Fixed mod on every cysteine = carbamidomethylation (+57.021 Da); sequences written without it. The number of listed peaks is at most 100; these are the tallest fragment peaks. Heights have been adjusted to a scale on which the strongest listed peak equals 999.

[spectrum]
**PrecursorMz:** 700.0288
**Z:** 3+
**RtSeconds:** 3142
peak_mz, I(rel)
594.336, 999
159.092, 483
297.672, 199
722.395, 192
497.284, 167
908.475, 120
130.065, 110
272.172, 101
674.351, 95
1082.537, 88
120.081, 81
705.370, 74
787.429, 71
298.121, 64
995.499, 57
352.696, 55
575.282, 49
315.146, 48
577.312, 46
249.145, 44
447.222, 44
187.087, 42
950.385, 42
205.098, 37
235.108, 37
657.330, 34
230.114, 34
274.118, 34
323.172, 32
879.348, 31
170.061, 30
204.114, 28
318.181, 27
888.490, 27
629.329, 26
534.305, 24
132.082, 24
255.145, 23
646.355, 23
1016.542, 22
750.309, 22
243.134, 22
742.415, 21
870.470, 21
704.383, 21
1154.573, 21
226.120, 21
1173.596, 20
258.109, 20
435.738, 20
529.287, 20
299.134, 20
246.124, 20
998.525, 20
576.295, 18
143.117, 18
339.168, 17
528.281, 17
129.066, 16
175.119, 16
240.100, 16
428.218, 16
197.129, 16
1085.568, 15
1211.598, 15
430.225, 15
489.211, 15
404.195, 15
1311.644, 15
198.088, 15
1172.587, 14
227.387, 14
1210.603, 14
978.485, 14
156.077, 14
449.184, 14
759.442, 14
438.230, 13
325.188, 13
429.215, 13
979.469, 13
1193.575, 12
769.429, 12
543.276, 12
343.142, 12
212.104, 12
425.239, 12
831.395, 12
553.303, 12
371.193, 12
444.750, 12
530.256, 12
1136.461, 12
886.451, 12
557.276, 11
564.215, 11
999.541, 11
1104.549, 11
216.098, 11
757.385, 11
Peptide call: FGLEQVLTQSSWQPPQPR
Conf.: firm
Modifications: none
Theoretical neutral mass: 2097.0643 Da
Precursor mass error: +0.1 ppm
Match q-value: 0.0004
Protein match: Bifunctional uridylyltransferase/uridylyl-removing enzyme (glnD, Q8X8Y6)
Position in protein: 772-789
Taxon: Escherichia coli
Precursor neutral mass: 2097.065 Da
Order not shown by the fragments: F1-G2, P15-Q16
Labelled peaks: 120.08 = imm(F), 159.09 = imm(W), 175.12 = y1, 187.09 = b2-H2O, 198.09 = int(QS-H2O), 205.10 = b2, 212.10 = int(TQ-H2O), 216.10 = int(QS), 226.12 = int(QP), 230.11 = int(TQ), 240.10 = int(EQ-H2O), 243.13 = int(LE), 246.12 = int(SW-CO), 249.15 = y4^2, 255.15 = y2-NH3, 258.11 = int(EQ), 272.17 = y2, 274.12 = int(SW), 297.67 = y5^2, 315.15 = int(WQ), 318.18 = b3, 323.17 = int(QPP), 371.19 = int(LEQ), 428.22 = int(GLEQ), 429.22 = b4-H2O, 447.22 = b4, 489.21 = int(QSSW), 497.28 = y4, 557.28 = b5-H2O, 575.28 = b5, 577.31 = y5-NH3, 594.34 = y5, 646.36 = a6, 657.33 = b6-NH3, 674.35 = b6, 705.37 = y6-NH3, 722.40 = y6, 759.44 = a7, 769.43 = b7-H2O, 787.43 = b7, 870.47 = b8-H2O, 888.49 = b8, 908.48 = y7, 978.49 = y8-NH3, 995.50 = y8, 998.53 = b9-H2O, 1016.54 = b9, 1082.54 = y9, 1085.57 = b10-H2O, 1172.59 = b11-H2O, 1193.58 = y10-NH3, 1210.60 = y10, 1211.60 = y10 13C, 1311.64 = y11

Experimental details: The study's record names Escherichia coli and Saccharomyces cerevisiae. Conditions of this sample: material: recombinant Trx-Pol32 RBM (aa 248-264) fusion protein expressed in E. coli; treatment: in vitro kinase reaction with TAP-tagged Cka2. The proteins were cleaved with trypsin. Precursors were fragmented using HCD; instrument: Orbitrap Exploris 480.